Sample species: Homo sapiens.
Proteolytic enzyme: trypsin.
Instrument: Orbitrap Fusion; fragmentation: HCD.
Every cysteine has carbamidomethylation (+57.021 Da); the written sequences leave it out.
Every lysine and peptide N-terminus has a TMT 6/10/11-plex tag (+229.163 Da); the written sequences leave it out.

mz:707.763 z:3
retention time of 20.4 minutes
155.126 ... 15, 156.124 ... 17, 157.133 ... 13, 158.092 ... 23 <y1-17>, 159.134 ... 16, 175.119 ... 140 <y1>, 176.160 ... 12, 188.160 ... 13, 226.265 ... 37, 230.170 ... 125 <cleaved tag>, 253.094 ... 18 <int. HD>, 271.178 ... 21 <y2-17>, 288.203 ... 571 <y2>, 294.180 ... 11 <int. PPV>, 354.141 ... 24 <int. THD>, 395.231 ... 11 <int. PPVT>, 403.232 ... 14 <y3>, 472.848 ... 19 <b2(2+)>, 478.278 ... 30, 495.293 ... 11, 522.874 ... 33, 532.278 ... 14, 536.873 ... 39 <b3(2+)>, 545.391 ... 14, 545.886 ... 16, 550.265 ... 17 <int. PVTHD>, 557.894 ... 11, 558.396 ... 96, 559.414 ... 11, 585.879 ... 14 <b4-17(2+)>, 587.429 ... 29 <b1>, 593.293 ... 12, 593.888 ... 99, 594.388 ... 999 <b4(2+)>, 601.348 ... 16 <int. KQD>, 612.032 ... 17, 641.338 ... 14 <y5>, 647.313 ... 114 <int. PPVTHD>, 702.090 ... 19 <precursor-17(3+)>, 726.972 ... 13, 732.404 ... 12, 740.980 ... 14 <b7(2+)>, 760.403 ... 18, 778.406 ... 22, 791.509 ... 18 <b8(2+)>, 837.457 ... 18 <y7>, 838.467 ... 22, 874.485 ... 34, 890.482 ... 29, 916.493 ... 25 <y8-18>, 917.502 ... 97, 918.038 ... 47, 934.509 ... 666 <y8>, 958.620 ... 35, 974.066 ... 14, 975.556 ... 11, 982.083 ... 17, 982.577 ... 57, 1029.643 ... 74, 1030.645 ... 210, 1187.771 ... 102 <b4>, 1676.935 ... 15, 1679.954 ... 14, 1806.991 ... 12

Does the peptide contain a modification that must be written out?
No, nothing to report.

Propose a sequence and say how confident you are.
1. KKQDPPVTHDLR (prob. 99%)